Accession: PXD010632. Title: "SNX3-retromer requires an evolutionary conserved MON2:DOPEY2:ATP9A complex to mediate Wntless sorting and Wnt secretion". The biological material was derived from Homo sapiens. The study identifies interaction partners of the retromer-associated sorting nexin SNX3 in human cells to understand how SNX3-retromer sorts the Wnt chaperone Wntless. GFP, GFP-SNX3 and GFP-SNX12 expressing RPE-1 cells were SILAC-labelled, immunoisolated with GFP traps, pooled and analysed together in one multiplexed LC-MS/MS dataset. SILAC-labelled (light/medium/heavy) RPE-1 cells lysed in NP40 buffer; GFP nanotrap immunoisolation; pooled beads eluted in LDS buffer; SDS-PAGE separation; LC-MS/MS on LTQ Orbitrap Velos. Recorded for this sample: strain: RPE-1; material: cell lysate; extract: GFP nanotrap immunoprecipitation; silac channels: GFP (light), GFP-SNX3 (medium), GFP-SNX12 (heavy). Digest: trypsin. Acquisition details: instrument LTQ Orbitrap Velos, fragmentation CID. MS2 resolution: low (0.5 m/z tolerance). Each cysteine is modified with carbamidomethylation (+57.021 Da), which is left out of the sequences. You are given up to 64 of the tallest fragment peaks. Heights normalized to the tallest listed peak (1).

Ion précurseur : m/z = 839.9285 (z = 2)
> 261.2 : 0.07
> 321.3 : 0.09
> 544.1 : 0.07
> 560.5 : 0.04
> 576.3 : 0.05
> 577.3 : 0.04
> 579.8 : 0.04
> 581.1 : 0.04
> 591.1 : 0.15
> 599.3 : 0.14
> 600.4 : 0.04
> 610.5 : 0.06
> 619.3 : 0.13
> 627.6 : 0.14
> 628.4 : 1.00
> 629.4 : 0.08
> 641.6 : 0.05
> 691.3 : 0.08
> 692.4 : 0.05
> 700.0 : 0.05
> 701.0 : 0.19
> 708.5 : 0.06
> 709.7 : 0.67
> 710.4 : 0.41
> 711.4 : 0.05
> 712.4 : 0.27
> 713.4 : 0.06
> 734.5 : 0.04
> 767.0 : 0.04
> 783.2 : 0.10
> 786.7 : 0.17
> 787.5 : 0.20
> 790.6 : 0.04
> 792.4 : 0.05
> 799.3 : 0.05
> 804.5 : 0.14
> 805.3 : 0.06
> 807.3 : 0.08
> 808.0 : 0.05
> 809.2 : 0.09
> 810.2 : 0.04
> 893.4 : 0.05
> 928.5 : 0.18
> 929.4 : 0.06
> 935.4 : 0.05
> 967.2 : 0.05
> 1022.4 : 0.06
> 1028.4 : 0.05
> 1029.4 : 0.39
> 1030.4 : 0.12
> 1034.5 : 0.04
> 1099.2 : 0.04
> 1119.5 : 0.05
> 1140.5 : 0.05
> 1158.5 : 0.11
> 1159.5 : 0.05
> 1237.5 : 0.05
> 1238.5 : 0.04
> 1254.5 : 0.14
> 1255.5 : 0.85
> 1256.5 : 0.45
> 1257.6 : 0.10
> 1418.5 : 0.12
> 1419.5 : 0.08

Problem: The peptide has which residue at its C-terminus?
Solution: It is lysine (K).

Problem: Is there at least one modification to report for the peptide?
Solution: Yes, modified as follows: a heavy SILAC label on R12 and a heavy SILAC label on K13.

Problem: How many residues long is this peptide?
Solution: 13 amino acid residues.

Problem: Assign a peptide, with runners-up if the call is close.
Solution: IFYPETTDIYDR(+10.01)K(+8.01)
Estimated confidence: confident

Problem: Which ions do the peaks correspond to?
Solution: [(628.4, "y10^2"), (1255.5, "y10"), (709.7, "y11^2"), (1256.5, "y10 13C"), (1029.4, "y8"), (712.4, "y5"), (701.0, "y11-18^2"), (928.5, "y7"), (599.3, "y4"), (619.3, "y10-18^2"), (1030.4, "y8 13C"), (1418.5, "y11"), (1158.5, "y9"), (783.2, "y12^2"), (321.3, "y2"), (809.2, "y6-18"), (1419.5, "y11 13C"), (261.2, "b2"), (929.4, "y7 13C"), (713.4, "y5 13C"), (1159.5, "y9 13C"), (967.2, "b8"), (1237.5, "y10-18"), (1140.5, "y9-18"), (581.1, "y4-18"), (810.2, "y6-18 13C"), (600.4, "y4 13C"), (579.8, "y9^2")]

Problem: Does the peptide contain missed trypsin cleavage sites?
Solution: None were missed.